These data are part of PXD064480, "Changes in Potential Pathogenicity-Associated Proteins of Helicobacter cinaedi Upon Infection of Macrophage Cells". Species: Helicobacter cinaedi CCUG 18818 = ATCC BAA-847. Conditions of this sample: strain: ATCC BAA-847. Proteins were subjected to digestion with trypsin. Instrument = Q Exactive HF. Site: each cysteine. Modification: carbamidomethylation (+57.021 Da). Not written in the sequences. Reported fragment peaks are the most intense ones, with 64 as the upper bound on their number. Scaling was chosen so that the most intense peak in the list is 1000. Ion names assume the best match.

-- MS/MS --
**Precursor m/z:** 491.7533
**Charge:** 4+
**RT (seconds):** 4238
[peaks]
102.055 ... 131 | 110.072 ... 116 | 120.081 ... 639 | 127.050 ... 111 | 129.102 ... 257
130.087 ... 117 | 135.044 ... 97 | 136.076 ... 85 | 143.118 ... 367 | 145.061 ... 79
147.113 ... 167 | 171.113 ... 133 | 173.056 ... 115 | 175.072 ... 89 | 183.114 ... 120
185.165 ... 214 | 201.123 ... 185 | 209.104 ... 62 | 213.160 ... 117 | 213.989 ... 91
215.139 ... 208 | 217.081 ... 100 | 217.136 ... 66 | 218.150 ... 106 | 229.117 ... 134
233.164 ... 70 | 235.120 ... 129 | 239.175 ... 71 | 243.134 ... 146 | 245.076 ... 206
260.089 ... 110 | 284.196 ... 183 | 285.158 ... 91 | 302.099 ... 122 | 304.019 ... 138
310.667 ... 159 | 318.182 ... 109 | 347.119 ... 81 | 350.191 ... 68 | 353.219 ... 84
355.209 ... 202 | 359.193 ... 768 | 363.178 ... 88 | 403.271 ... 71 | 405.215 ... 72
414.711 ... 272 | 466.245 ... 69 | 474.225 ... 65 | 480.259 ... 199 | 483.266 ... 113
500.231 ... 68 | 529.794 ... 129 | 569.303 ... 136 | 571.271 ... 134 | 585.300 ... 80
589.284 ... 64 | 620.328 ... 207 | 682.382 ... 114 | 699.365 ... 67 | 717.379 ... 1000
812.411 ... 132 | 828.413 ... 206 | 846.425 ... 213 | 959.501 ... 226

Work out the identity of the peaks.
[(102.055, "imm(E)"), (110.072, "imm(H)"), (120.081, "imm(F)"), (127.050, "SG-H2O internal"), (129.102, "y1-H2O+"), (130.087, "y1-NH3+"), (143.118, "a2+"), (145.061, "SG internal"), (147.113, "y1+"), (171.113, "b2+"), (173.056, "GD internal"), (175.072, "SS internal"), (185.165, "VI-CO internal"), (201.123, "y2-NH3+"), (209.104, "HA internal"), (213.160, "VI internal"), (215.139, "IE-CO internal"), (217.081, "DE-CO internal"), (218.150, "y2+"), (229.117, "EV internal"), (235.120, "PH internal"), (243.134, "IE internal"), (245.076, "DE internal"), (260.089, "SGD internal"), (284.196, "b3+"), (302.099, "GDE internal"), (310.667, "y5++"), (318.182, "GIF internal"), (347.119, "SSGD internal"), (355.209, "y3+"), (359.193, "y6++"), (363.178, "PHQ internal"), (405.215, "GIFS internal"), (414.711, "y7-H2O++"), (466.245, "y4-NH3+"), (474.225, "HQHA internal"), (480.259, "y8++"), (483.266, "y4+"), (529.794, "y9++"), (571.271, "PHQHA internal"), (585.300, "y10-H2O++"), (620.328, "y5+"), (717.379, "y6+"), (828.413, "y7-H2O+"), (846.425, "y7+"), (959.501, "y8+")]

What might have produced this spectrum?
- IGIFSSGDEVIEPHQHAK - confident, 99%